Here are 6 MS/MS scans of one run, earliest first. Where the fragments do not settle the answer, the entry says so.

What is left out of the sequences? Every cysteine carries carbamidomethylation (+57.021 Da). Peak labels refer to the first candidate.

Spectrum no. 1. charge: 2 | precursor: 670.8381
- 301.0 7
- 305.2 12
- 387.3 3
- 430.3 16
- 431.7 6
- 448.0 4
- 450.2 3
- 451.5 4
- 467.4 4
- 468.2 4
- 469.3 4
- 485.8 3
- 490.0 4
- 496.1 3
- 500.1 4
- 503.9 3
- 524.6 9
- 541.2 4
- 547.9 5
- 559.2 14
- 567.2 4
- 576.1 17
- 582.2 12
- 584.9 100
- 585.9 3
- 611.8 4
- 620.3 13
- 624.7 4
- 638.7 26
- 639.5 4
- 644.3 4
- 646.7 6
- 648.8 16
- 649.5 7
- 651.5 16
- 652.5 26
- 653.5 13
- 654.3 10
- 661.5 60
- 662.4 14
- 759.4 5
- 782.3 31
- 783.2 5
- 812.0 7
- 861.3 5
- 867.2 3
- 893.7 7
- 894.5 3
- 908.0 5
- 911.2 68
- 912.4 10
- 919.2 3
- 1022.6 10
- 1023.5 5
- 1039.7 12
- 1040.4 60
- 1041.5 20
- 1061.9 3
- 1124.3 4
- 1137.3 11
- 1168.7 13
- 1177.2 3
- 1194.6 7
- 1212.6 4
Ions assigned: {"y3 +TGK": 305.2, "y5 +NY": 582.2, "y7 +IS": 782.3, "y8 +E": 911.2, "y9 +E": 1040.4, "y10 +K": 1168.7, "y10++": 584.9, "y11++ +A": 620.3, "b3 +TAK": 301.0, "b4 +E": 430.3, "b5 +E": 559.2, "b7 +IS": 759.4, "b10 +NYT": 1137.3, "b11 +G": 1194.6, "y4-H2O": 450.2, "b5-H2O": 541.2, "p-H2O++": 661.5, "y7 isotope": 783.2, "y8 isotope": 912.4, "y9 isotope": 1041.5}
Candidate: TAKEEISNYTGK
Confidence in the match: near certain

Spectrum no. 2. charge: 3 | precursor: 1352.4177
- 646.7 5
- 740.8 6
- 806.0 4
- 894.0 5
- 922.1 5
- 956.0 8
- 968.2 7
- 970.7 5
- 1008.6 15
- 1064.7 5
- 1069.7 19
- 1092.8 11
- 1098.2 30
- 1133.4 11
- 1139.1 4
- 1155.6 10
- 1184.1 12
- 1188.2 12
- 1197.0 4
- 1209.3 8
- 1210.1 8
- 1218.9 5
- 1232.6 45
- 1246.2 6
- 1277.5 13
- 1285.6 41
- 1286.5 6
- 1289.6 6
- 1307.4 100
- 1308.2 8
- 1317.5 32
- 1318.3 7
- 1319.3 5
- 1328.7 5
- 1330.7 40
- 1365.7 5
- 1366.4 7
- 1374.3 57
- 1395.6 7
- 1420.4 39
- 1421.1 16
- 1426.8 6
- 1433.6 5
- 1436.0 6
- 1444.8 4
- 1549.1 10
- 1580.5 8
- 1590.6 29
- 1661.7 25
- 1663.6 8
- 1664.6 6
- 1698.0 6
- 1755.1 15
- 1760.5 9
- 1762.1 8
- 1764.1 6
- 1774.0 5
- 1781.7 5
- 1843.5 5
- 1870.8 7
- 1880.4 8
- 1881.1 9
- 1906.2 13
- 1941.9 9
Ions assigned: {"y12": 1307.4, "y13 +I": 1420.4, "y15 +GI": 1590.6, "y16 +A": 1661.7, "y22++": 1092.8, "y28++": 1436.0, "y37+++": 1285.6, "b17": 1870.8, "b18 +A": 1941.9, "b20++ +PV": 1069.7, "b21++ +G": 1098.2, "b23++ +VV": 1197.0, "b24++ +A": 1232.6, "b26++ +GI": 1317.5, "b27++ +I": 1374.3, "b31++": 1580.5, "b35++": 1774.0, "b37++ +TI": 1881.1, "y12-H2O": 1289.6, "y28-H2O++": 1426.8, "b23-H2O++": 1188.2, "y20++ or y9": 1008.6, "y12 isotope": 1308.2}
Candidate: TVGIIEDNKVDQIM(ox)KVAAPVGVVAGIIPTTNPTSTTIFK as its M+1 isotope
Confidence in the match: very likely

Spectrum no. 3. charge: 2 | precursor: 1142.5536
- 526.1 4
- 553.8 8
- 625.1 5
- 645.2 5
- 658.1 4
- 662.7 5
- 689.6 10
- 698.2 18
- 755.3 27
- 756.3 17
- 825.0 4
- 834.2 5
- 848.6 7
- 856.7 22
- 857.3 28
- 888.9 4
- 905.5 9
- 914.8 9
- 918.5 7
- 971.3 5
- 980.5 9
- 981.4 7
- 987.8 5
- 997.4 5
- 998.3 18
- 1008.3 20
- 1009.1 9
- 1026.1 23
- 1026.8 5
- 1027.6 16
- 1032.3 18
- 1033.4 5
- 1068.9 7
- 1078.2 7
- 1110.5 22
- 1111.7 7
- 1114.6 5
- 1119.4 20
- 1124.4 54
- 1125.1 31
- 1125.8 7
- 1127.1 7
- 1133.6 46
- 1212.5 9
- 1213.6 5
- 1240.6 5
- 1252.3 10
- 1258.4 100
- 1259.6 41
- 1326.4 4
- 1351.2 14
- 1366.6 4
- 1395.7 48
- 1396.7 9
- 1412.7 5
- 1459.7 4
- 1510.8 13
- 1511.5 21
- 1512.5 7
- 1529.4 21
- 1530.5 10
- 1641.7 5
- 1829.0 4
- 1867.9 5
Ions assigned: {"y5": 658.1, "y6 +P": 755.3, "y7 +Y": 918.5, "y8 +N": 1032.3, "y10 +PE": 1258.4, "y11 +H": 1395.7, "y11++": 698.2, "y12 +D": 1510.8, "y13 +M": 1641.7, "y14++ +A": 857.3, "y15++ +D": 914.8, "y17++ +LL": 1027.6, "b9": 1026.1, "b11 +PE": 1252.3, "b12 +N": 1366.6, "b13 +Y": 1529.4, "b16 +PQL": 1867.9, "y15-H2O++": 905.5, "y18-H2O++": 1068.9, "b6-H2O": 625.1, "b9-H2O": 1008.3, "b13-H2O": 1511.5, "a9": 998.3, "p-H2O++": 1133.6, "y6 isotope": 756.3, "b9-H2O isotope": 1009.1, "y8 isotope": 1033.4, "y10 isotope": 1259.6, "y11 isotope": 1396.7, "b13 isotope": 1530.5}
Candidate: ETLLDAMDHPENYPQLT(fo)IR
Confidence in the match: very likely

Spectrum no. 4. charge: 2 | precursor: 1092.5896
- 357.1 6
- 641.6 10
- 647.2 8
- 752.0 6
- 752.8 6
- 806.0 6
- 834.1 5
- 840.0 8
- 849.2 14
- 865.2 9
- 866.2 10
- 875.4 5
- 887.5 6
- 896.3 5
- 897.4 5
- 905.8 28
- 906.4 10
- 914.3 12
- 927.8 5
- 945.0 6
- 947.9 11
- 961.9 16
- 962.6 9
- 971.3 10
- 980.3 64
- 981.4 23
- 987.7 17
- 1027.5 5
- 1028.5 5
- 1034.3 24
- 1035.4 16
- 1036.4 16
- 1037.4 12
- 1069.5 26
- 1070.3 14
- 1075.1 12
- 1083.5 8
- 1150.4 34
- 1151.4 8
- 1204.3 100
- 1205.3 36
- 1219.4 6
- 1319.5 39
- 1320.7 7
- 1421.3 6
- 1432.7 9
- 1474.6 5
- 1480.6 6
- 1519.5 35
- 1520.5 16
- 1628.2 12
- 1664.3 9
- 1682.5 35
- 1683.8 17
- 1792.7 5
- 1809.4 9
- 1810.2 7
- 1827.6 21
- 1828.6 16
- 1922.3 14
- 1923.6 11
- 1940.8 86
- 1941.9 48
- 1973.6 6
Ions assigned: {"y3 +IPK": 357.1, "y9": 1034.3, "y11 +GI": 1204.3, "y12 +D": 1319.5, "y13 +L": 1432.7, "y14 +S": 1519.5, "y15 +Y": 1682.5, "y16++ +K": 905.8, "y17 +Y": 1973.6, "y17++": 987.7, "b6": 752.0, "b7 +L": 865.2, "b8 +D": 980.3, "b10 +GI": 1150.4, "b13 +SNT(fo)": 1480.6, "b16 +FSI": 1827.6, "b16++": 914.3, "b17 +I": 1940.8, "y16-H2O": 1792.7, "b5-H2O": 647.2, "b11-H2O": 1219.4, "p-H2O++": 1083.5, "b8 isotope": 981.4, "y9 isotope": 1035.4, "b10 isotope": 1151.4, "y11 isotope": 1205.3, "y12 isotope": 1320.7, "y14 isotope": 1520.5, "b16 isotope": 1828.6, "b17 isotope": 1941.9}
Candidate: IPYKYSLDGISNT(fo)FSIIPK
Confidence in the match: toss-up
Alternatives: IPYKYSLDGIS(fo)NTFSIIPK (long shot); IPYKYSLDGISNTFS(fo)IIPK (long shot)
The peaks do not settle the modification site.

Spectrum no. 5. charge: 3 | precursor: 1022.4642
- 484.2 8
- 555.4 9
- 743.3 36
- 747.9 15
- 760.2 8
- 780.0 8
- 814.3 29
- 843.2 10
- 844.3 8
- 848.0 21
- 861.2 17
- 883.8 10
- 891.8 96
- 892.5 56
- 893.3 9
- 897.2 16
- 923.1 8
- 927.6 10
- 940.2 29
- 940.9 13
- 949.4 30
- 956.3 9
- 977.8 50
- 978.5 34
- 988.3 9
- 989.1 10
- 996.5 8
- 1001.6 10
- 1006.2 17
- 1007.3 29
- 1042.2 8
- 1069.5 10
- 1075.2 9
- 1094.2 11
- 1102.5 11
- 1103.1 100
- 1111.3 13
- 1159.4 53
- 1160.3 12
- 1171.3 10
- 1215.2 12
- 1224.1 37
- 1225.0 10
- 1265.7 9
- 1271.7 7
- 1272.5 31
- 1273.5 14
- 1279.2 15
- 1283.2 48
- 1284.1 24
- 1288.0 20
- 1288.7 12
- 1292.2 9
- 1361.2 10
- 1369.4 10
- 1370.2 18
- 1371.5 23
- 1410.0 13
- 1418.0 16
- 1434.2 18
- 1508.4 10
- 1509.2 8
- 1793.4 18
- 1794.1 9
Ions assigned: {"y4": 484.2, "y7 +GMA": 743.3, "y8 +A": 814.3, "y10 +S(fo)I": 1042.2, "y11 +E": 1171.3, "y12 +T": 1272.5, "y13 +V": 1371.5, "y16++ +PQW": 891.8, "y17++ +D": 949.4, "y18++ +G": 977.8, "y20++ +YS": 1103.1, "y21++ +L": 1159.4, "y22++ +E": 1224.1, "y23++ +Q": 1288.0, "y24++ +Y": 1369.4, "y25++ +E": 1434.2, "b7": 861.2, "b9 +YS": 1111.3, "b13": 1508.4, "b14++ +W": 848.0, "b15++ +V": 897.2, "b25++": 1418.0, "b8-NH3": 1007.3, "y15++ or b7-H2O": 843.2, "y12 isotope": 1273.5}
Candidate: TPEYQELYSGDPQWVTES(fo)IAGMAHDGR
Confidence in the match: likely
Alternatives: TPEYQELYSGDPQWVT(fo)ESIAGMAHDGR (long shot)
The peaks do not settle the modification site.

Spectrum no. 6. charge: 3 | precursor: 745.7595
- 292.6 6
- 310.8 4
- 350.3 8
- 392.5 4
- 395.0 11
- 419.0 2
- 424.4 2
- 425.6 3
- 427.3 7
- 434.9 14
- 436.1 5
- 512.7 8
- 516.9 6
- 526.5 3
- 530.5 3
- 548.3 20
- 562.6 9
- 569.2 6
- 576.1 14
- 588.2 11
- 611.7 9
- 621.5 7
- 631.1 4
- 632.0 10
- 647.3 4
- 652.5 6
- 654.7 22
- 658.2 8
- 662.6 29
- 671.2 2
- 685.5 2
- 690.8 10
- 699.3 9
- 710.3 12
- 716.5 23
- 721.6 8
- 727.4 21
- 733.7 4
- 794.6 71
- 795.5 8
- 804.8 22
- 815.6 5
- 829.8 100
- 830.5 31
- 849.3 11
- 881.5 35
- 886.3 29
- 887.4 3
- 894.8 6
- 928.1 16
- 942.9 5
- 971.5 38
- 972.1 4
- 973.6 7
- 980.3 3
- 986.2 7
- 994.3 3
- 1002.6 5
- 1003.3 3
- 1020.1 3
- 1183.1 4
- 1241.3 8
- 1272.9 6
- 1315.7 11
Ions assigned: {"y11": 1272.9, "y14++ +FAP": 794.6, "y15++ +A": 829.8, "y18++ +GLI": 971.5, "b3 +YEG": 350.3, "b5 +LI": 576.1, "b6 +A": 647.3, "a5 or y15-NH3+++": 548.3}
Candidate: YEGLIAFAPFEVALPKEVIK as its M+1 isotope
Confidence in the match: toss-up

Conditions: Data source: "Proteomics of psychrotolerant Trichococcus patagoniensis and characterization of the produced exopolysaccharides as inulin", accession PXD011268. organism=Trichococcus patagoniensis. Conditions of this sample: strain: DSM 18806T; material: cells; treatment: growth at 30 °C; extract: French press lysate, in-gel tryptic digest; fraction: gel slice a. Proteins were digested with trypsin. Setup: LTQ Orbitrap, CID. The fragment scans are low resolution (about ±0.5 m/z).